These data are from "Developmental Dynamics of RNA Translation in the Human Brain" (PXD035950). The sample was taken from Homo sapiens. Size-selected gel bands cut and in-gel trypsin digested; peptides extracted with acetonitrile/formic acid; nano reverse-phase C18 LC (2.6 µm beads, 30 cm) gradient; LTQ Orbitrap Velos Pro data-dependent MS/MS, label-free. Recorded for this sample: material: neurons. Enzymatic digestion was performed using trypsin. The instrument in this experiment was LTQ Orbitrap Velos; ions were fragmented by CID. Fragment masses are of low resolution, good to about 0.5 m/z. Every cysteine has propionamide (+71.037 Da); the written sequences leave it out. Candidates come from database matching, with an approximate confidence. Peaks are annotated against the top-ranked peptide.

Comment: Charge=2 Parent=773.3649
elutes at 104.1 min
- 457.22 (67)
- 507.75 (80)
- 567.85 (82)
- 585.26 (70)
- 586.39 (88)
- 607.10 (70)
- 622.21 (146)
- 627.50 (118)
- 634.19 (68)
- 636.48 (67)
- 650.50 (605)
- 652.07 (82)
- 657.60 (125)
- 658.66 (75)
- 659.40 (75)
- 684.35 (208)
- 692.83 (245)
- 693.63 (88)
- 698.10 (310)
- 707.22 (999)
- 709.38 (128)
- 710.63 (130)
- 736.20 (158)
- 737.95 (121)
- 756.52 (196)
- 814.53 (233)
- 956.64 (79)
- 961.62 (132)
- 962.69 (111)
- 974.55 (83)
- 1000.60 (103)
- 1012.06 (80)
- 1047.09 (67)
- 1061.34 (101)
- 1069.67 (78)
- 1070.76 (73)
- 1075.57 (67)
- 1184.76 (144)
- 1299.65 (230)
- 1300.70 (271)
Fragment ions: [(707.22, "b12²⁺"), (650.50, "b11²⁺"), (698.10, "b12-H2O²⁺"), (814.53, "y7"), (1299.65, "b11"), (1184.76, "b10"), (961.62, "y8"), (709.38, "y6-H2O"), (737.95, "y12²⁺"), (956.64, "b8"), (1069.67, "b9"), (585.26, "b5")]
Interpretation: AVDWIFSHIDDLD (near certain, 99%)
Modified residues: none
Elemental formula: C71H100N16O23
Bonds covered: 8 of 12
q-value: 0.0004
Source protein: Ubiquitin carboxyl-terminal hydrolase 5 (USP5, P45974)
Location: 755-767
Precursor neutral mass: 1544.715 Da
Peptide ends: one end was not made by the enzyme
Order not fixed by the main ion series: V2-I5, S7-H8